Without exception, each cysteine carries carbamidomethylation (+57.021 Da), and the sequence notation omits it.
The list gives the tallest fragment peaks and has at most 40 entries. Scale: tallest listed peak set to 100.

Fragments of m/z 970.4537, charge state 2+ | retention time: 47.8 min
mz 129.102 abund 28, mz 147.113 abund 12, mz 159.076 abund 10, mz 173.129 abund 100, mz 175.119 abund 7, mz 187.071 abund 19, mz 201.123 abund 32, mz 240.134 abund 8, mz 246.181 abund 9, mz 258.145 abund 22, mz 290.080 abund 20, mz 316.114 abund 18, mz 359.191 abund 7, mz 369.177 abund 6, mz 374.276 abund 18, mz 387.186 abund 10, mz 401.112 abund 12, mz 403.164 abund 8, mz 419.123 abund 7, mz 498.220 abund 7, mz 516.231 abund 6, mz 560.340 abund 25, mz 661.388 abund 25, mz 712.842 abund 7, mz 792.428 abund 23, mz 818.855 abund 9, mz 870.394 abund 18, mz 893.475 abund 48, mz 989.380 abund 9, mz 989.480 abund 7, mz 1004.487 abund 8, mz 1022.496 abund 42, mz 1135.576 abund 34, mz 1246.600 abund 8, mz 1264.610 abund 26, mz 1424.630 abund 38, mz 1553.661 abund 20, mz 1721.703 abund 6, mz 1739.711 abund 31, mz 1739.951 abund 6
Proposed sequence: TVGEECELETMTGEKVK
Chance of being right: 99%
Calculated monoisotopic mass: 1938.8914 Da
Precursor error: +0.7 ppm
Intensity explained: 67%
Bonds covered: 11 of 16
Protein match: Fatty acid-binding protein, liver (FABP1, P07148)
Protein positions: 64-80
Residues the ladder does not order: T1-V2, C6-E9, G13-E14
Assignments:
  147.11 y1
  246.18 y2
  374.28 y3
  560.34 y5
  661.39 y6
  792.43 y7
  893.48 y8
  712.84 y12 2+
  870.39 y15 2+
  201.12 b2
  258.15 b3
  387.19 b4
  516.23 b5
  129.10 y1-H2O
  240.13 b3-H2O
  369.18 b4-H2O
  498.22 b5-H2O
  173.13 a2
  359.19 a4
  159.08 TG internal
  187.07 GE internal
  290.08 EC internal
  316.11 GEE internal
  401.11 EEC-H2O internal
  403.16 CEL internal
  419.12 EEC internal

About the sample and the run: The sample originates from Homo sapiens. Sample details: clinical group: histologically normal; time: fetal; material: liver; extract: basic reversed-phase peptide fractionation; method: basic reversed-phase fractionation, LTQ Orbitrap Elite; fraction: 05. These are HCD spectra.